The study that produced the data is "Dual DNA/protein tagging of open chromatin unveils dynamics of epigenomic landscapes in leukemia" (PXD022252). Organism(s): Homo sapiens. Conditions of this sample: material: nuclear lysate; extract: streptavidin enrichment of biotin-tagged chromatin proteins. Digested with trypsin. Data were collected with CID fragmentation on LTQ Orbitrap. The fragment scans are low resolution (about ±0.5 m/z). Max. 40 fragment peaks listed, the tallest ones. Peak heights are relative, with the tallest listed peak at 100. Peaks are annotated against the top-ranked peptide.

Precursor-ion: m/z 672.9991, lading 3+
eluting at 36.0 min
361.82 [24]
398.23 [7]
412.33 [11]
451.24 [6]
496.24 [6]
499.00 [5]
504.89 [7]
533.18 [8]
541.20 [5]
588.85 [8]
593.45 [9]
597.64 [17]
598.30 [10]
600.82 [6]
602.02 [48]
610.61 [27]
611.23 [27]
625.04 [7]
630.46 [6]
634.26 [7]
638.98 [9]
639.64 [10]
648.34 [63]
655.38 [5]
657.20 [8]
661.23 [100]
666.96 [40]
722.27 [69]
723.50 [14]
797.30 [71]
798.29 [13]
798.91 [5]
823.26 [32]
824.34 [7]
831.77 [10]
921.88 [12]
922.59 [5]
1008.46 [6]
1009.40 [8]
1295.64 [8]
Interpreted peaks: 361.82 -> y6++, 412.33 -> y7++, 451.24 -> y3, 496.24 -> y9-H2O++, 533.18 -> b7++, 588.85 -> b8-H2O++, 597.64 -> b8++, 611.23 -> y11++, 648.34 -> b9++, 666.96 -> p-H2O+++, 722.27 -> y6, 797.30 -> b4, 798.29 -> b4 iso1, 823.26 -> y7, 824.34 -> y7 iso1, 831.77 -> b13-H2O++ or b13-NH3++, 921.88 -> b14++, 1008.46 -> b6, 1009.40 -> y9, 1295.64 -> b9
Proposed peptides:
#1 (tmt)-FYQEPNGETPSSLYR (confidence 90%)
Elemental formula: C88[13C]4H134N21[15N]O29
Calculated mass: 2015.9792 Da
Error: -1.8 ppm
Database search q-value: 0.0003
Source protein: THO complex subunit 2 (THOC2, Q8NI27)
Measured neutral mass: 2015.975 Da
Order not shown by the fragments: F1-E4, P5-N6, P10-S12, L13-Y14